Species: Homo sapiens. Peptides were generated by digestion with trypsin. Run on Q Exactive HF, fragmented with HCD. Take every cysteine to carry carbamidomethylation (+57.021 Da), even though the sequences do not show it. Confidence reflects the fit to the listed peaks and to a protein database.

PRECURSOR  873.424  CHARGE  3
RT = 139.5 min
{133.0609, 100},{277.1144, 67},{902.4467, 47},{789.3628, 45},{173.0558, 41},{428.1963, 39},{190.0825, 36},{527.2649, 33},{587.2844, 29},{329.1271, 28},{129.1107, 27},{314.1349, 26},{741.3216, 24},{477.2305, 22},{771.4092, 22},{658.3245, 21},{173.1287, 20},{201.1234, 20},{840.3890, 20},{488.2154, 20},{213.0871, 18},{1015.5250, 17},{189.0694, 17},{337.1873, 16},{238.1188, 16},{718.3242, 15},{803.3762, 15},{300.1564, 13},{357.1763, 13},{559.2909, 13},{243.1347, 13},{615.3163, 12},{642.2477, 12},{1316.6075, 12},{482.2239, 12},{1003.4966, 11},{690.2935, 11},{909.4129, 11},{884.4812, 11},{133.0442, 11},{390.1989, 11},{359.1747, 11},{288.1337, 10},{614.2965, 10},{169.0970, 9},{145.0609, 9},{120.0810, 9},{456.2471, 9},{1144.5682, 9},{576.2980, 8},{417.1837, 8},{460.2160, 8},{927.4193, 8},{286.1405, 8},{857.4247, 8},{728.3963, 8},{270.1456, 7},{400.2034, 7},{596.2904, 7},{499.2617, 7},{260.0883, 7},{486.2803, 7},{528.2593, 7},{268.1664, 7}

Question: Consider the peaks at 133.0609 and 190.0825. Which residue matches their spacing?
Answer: The gap amounts to 57.0216; the matching residue is glycine (G) at residue mass 57.0215.

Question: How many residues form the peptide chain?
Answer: Length: 26 residues.

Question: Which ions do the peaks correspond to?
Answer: {"imm C(cam)": 133.0442, "y1+": 133.0609, "int(SG)": 145.0609, "int(PA)": 169.0970, "y2-NH3+": 173.0558, "int(SL-CO)": 173.1287, "b2+": 189.0694, "y2+": 190.0825, "int(SL)": 201.1234, "int(PD)": 213.0871, "int(LE)": 243.1347, "y3-NH3+": 260.0883, "int(TPA)": 270.1456, "y3+": 277.1144, "int(GVE)": 286.1405, "b3+": 288.1337, "int(VEA)": 300.1564, "int(TPD)": 314.1349, "int(PAC)": 329.1271, "int(GVEA)": 357.1763, "int(CVV)": 359.1747, "y4+": 390.1989, "b4+": 417.1837, "int(PACV)": 428.1963, "y5+": 477.2305, "int(PDTPA)": 482.2239, "b5+": 488.2154, "int(PACVV)": 527.2649, "a6+": 559.2909, "y6+": 576.2980, "b6+": 587.2844, "int(PACVVS)": 614.2965, "b7+": 718.3242, "b8+": 789.3628, "b9+": 902.4467, "y10+": 1003.4966, "b10+": 1015.5250, "b11+": 1144.5682, "y13+": 1316.6075}

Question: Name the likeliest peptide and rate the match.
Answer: MGVEAVMALLEGTPDTPACVVSLSGN
Certainty: 0.99
Other contenders: none

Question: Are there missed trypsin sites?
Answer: None.

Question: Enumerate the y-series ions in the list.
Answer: y1, y2, y3, y4, y5, y6, y10 and y13.